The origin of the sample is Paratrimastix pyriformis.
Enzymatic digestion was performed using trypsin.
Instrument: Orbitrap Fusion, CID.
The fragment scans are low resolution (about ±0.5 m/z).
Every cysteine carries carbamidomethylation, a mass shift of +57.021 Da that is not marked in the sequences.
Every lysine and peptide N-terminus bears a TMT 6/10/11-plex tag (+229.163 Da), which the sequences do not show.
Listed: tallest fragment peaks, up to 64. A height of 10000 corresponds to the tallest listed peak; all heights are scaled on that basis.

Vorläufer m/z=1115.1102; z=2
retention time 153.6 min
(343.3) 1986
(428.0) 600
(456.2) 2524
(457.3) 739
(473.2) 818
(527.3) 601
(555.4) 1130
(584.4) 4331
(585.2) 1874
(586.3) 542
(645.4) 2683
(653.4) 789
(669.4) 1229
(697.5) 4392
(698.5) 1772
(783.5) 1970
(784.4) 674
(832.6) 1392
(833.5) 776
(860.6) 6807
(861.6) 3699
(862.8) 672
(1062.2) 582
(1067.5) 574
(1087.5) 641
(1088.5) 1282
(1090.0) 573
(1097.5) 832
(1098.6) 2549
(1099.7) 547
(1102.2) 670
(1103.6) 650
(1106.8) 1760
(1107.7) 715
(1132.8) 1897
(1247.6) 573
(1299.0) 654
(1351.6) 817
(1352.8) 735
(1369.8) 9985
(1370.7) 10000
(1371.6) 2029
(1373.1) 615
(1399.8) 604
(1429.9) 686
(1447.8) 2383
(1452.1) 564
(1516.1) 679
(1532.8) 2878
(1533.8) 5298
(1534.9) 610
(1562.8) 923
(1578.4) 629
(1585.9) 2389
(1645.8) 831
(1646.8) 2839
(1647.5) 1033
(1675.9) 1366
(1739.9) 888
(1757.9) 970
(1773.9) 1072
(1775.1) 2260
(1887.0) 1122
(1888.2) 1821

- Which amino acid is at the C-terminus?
  R, that is, arginine.

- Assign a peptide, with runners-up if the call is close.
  {"LLQLYPGQFSSLYLSDR": "99%"}

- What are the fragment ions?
  * 343.3 = b1
* 456.2 = b2
* 457.3 = b2 isotope
* 473.2 = y4-NH3
* 584.4 = b3
* 585.2 = b3 isotope
* 653.4 = y5
* 669.4 = a4
* 697.5 = b4
* 698.5 = b4 isotope
* 832.6 = a5
* 860.6 = b5
* 861.6 = b5 isotope
* 1087.5 = y9
* 1351.6 = y12-H2O
* 1352.8 = y12-H2O isotope
* 1369.8 = y12
* 1370.7 = y12 isotope
* 1532.8 = y13
* 1645.8 = y14
* 1739.9 = b13
* 1773.9 = y15
* 1887.0 = y16

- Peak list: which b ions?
  b1, b2, b3, b4, b5 and b13.

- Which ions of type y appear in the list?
  y5, y9, y12, y13, y14, y15 and y16.